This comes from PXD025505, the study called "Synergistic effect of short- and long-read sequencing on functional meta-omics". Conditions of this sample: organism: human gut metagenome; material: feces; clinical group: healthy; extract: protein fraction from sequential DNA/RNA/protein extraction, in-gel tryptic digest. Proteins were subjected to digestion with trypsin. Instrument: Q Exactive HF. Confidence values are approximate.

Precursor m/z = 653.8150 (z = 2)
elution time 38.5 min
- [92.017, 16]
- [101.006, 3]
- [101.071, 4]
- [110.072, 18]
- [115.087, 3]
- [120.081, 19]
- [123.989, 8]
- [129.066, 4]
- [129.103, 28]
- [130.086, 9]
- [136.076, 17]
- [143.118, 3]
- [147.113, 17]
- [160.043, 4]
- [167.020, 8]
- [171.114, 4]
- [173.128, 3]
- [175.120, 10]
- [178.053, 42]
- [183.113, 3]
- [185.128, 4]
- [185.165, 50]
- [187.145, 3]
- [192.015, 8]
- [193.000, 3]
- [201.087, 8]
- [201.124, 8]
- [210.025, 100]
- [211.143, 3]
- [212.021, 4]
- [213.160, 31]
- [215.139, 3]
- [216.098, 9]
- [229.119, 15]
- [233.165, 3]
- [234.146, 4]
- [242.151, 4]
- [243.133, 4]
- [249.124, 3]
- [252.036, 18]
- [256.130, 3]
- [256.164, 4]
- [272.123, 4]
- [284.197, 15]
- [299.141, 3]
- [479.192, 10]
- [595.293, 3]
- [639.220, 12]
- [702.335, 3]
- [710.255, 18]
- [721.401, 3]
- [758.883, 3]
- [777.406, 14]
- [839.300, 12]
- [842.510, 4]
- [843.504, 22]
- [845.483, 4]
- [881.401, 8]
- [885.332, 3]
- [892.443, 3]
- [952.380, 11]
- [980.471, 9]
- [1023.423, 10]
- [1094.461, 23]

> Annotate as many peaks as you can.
{"147.113": "y1", "479.192": "y4", "639.220": "y5", "710.255": "y6", "839.300": "y7", "952.380": "y8", "1023.423": "y9", "1094.461": "y10", "213.160": "b2", "284.197": "b3", "129.103": "y1-H2O", "130.086": "y1-NH3", "185.165": "a2", "242.151": "int(VAA)", "256.164": "int(AAL)"}

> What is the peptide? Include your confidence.
LVAALEAC(cam)GC(cam)DK
Posterior probability: 90%